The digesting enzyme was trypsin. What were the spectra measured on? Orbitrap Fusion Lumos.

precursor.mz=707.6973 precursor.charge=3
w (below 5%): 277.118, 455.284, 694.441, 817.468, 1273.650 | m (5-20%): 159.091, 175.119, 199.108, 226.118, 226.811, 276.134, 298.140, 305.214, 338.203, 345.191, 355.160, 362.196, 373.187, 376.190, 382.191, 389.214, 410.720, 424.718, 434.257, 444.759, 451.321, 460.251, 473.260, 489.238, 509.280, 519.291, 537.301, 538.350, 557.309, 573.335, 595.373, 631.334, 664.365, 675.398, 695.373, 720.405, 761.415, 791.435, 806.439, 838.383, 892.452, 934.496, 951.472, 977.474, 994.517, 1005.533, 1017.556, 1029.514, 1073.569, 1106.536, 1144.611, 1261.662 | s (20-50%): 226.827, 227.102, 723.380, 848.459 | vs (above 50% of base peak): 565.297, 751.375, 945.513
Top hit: [TMTpro]-T[Formyl]MWPEAGAPGAFIAVDR (fairly confident)
PTMs: a TMTpro tag on the N-terminus and formylation on T1
Chemical formula: C90[13C]7H146N22[15N]2O27S
Calculated monoisotopic mass: 2120.0686 Da
Error: +0.7 ppm
Intensity explained: 65%
Bond coverage: 14 of 16
Source protein: EF-hand domain-containing protein (Bd2723, Q6MJP7)
Taxon: Bdellovibrio bacteriovorus
Observed mass: 2120.070 Da
Peak labels:
159.09  imm(W)
175.12  y1+
199.11  int PE-CO
226.12  int GAP
227.10  int PE
276.13  int GAF
298.14  int PEA
305.21  whole tag
355.16  int PEAG
373.19  int PGAF
389.21  y3+
434.26  b1+
460.25  y4+
473.26  y9++
537.30  a2+
557.31  int PGAFIA
565.30  b2+
573.34  y5+
720.41  y6+
723.38  a3+
751.38  b3+
791.44  y7+
848.46  y8+
945.51  y9+
977.47  b5+
1073.57  y11+
1144.61  y12+
1273.65  y13+